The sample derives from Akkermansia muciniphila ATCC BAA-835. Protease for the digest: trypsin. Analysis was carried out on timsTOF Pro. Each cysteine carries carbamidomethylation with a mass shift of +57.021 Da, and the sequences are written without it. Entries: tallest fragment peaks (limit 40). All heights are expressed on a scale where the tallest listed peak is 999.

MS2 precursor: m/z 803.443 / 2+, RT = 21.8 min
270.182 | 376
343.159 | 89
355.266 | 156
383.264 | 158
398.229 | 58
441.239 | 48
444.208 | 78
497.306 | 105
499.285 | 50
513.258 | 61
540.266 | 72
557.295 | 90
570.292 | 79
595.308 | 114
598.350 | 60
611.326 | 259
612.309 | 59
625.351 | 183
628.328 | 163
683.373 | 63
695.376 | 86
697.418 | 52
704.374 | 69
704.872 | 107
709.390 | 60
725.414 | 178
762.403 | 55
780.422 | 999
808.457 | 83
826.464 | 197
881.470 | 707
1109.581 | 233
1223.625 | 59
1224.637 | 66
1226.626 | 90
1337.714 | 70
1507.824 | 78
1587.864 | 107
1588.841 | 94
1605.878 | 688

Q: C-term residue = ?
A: H, that is, histidine.

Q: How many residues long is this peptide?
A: Number of residues: 15.

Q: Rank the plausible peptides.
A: {"VVAINDLTPIETIAH": "almost certain"}

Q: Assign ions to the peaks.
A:
| m/z | ion |
|---|---|
| 270.182 | b3 |
| 343.159 | IND internal |
| 383.264 | b4 |
| 441.239 | y4 |
| 444.208 | NDLT internal |
| 497.306 | b5 |
| 570.292 | y5 |
| 595.308 | b6-NH3 |
| 612.309 | y11++ |
| 625.351 | PIETIA internal |
| 683.373 | y6 |
| 695.376 | y13-H2O++ |
| 697.418 | a7 |
| 704.374 | y13++ |
| 704.872 | y13++ 13C |
| 725.414 | b7 |
| 762.403 | y7-H2O |
| 780.422 | y7 |
| 808.457 | b8-H2O |
| 826.464 | b8 |
| 881.470 | y8 |
| 1109.581 | y10 |
| 1223.625 | y11 |
| 1224.637 | y11 13C |
| 1605.878 | precursor |

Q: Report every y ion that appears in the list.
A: y4, y5, y6, y7, y8, y10, y11 and y13.

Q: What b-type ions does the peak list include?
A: b3, b4, b5, b7 and b8.

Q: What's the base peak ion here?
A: The peak at m/z 780.422 is the ion y7, which here means the last 7 residues (PIETIAH), charge 1+.